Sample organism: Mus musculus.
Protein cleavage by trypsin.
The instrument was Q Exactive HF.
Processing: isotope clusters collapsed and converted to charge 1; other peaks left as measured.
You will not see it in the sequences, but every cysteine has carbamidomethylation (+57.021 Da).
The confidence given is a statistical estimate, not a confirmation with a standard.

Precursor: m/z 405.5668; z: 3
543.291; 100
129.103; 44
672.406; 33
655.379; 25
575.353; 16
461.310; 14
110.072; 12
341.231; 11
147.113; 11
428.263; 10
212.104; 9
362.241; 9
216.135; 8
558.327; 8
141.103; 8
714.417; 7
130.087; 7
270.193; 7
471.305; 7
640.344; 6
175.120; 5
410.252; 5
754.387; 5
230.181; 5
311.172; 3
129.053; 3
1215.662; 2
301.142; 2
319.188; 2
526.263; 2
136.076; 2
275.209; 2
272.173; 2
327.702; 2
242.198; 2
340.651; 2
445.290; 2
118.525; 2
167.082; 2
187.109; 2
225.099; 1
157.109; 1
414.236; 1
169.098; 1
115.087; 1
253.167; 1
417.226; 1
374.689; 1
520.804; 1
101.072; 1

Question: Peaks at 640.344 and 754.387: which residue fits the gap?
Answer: The gap is 114.043, which matches asparagine (N), residue mass 114.043.

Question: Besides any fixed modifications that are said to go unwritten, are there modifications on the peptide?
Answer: The answer is no.

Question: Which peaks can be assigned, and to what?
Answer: 129.103 (y1-18); 130.087 (y1-17); 147.113 (y1); 169.098 (VS-18 internal); 187.109 (VS internal); 212.104 (PN internal); 216.135 (SK internal); 242.198 (a2); 253.167 (b2-17); 270.193 (b2); 275.209 (y2); 311.172 (PNV internal); 327.702 (y6-18^2); 341.231 (b3); 362.241 (y3); 410.252 (b4-18); 428.263 (b4); 461.310 (y4); 526.263 (b5-17); 543.291 (b5); 558.327 (y5-17); 575.353 (y5); 640.344 (b6); 655.379 (y6-17); 672.406 (y6); 754.387 (b7)

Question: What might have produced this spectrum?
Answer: RLASDPNVSKK
Estimated confidence: 99%
Close rivals: none in contention